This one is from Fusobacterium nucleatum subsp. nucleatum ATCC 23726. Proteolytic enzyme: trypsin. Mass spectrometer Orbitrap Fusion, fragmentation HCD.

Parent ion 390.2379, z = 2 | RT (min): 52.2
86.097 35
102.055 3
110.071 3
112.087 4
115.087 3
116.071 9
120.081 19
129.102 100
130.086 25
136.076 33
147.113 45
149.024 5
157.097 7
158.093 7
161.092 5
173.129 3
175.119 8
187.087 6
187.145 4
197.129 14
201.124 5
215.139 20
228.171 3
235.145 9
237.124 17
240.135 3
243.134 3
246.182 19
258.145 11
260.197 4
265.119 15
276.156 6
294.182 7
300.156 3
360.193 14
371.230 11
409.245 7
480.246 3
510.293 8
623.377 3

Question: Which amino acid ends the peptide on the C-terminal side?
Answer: Residue: lysine (K).

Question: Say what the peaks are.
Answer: 147.113 y(1) +K; 246.182 y(2) +V; 409.245 y(3) +Y; 510.293 y(4) +T; 623.377 y(5) +I; 157.097 b(2) +GV; 371.230 b(4) +IT; 130.086 y(1)-NH3; 228.171 y(2)-H2O; 129.102 a(2); 187.145 int. IT-CO; 197.129 int. IT-H2O; 215.139 int. IT; 237.124 int. TY-CO; 265.119 int. TY; 86.097 imm(L/I); 136.076 imm(Y)

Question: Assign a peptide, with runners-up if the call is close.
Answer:
1) GVITYVK [very high]

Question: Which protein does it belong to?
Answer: Elongation factor 4 (lepA, Q8RFD1), residues 211 to 217.